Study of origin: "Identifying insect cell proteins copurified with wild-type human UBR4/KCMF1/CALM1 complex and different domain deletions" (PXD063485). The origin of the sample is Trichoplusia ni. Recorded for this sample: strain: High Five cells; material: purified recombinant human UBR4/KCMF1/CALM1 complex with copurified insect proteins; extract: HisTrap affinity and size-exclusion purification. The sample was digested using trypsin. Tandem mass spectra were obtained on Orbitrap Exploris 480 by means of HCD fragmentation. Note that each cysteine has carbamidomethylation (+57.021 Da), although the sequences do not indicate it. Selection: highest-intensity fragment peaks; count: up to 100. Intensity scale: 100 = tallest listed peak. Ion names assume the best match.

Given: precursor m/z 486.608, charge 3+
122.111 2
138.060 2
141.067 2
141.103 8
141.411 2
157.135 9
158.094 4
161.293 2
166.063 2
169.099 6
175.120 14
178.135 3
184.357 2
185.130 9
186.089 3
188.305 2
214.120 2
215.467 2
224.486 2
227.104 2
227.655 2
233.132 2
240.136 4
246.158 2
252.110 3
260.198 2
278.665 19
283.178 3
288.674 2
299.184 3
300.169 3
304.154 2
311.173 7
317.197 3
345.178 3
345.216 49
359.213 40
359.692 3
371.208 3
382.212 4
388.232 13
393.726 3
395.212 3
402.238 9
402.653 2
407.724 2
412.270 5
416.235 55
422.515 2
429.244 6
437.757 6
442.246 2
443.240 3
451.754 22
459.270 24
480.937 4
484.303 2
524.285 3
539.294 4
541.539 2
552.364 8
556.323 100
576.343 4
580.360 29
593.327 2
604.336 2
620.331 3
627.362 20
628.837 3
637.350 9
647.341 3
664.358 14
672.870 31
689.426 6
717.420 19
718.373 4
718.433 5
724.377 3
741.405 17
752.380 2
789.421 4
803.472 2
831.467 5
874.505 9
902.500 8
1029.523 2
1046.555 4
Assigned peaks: int. PA-CO 141.103; a2 157.135; y1-NH3 158.094; int. PA 169.099; y1 175.120; b2 185.130; int. NA 186.089; int. AAA 214.120; int. APA 240.136; y2 246.158; int. HN 252.110; y6++ 278.665; y3-H2O 299.184; y3-NH3 300.169; int. APAA 311.173; y3 317.197; b7++ 359.213; y8++ 371.208; int. PAAAA 382.212; y4 388.232; b8-NH3++ 407.724; b4 412.270; b8++ 416.235; y5-NH3 442.246; b9-NH3++ 443.240; b9++ 451.754; y5 459.270; parent-NH3+++ 480.937; y6-NH3 539.294; a6 552.364; y6 556.323; b6 580.360; y7 627.362; y13-NH3++ 628.837; y13++ 637.350; y14-NH3++ 664.358; y14++ 672.870; a7 689.426; b7 717.420; y8-NH3 724.377; y8 741.405; a8 803.472; b8 831.467; a9 874.505; b9 902.500; y11-NH3 1029.523; y11 1046.555
What it could be:
* IAARPAHNAPAAAAR (confidence 0.99)
Modifications: none | Elemental formula: C62H104N24O17 | Calculated monoisotopic mass: 1456.8011 Da | Neutral mass: 1456.802 Da